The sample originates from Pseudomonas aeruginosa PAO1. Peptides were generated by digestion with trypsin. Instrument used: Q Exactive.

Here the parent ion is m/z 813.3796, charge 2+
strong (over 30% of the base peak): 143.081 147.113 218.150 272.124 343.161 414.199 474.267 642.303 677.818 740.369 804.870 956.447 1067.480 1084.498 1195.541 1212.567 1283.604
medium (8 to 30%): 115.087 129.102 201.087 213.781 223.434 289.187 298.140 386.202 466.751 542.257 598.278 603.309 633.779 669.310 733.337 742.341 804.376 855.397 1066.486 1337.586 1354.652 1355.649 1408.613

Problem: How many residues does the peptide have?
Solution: 16 residues.

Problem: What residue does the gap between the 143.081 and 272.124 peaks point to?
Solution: Peak-to-peak difference 129.043; matches glutamate (E), residue mass 129.043.

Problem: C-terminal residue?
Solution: That is lysine (K).

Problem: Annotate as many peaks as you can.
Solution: y1 +K = 147.113 | y2 +A = 218.150 | y3 +A = 289.187 | y5 +GQ = 474.267 | y6 +E = 603.309 | y7 +H = 740.369 | y8 +D = 855.397 | y9 +T = 956.447 | y10 +Q = 1084.498 | y11 +Q = 1212.567 | y12 +A = 1283.604 | y12 2+ = 642.303 | y13 2+ +A = 677.818 | y14 2+ +E = 742.341 | b2 +AA = 143.081 | b3 +E = 272.124 | b4 +A = 343.161 | b5 +A = 414.199 | b6 +Q = 542.257 | b13 = 1337.586 | b14 +A = 1408.613 | y1-H2O = 129.102 | y10-H2O = 1066.486 | y10-NH3 = 1067.480 | y11-NH3 = 1195.541 | y11-NH3 2+ = 598.278 | y13-NH3 2+ = 669.310 | y14-H2O 2+ = 733.337 | a2 = 115.087 | a5 = 386.202 | precursor-H2O 2+ = 804.376 | precursor-NH3 2+ = 804.870 | int(AE) = 201.087

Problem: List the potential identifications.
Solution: AAEAAQQTDHEGQAAK (99%)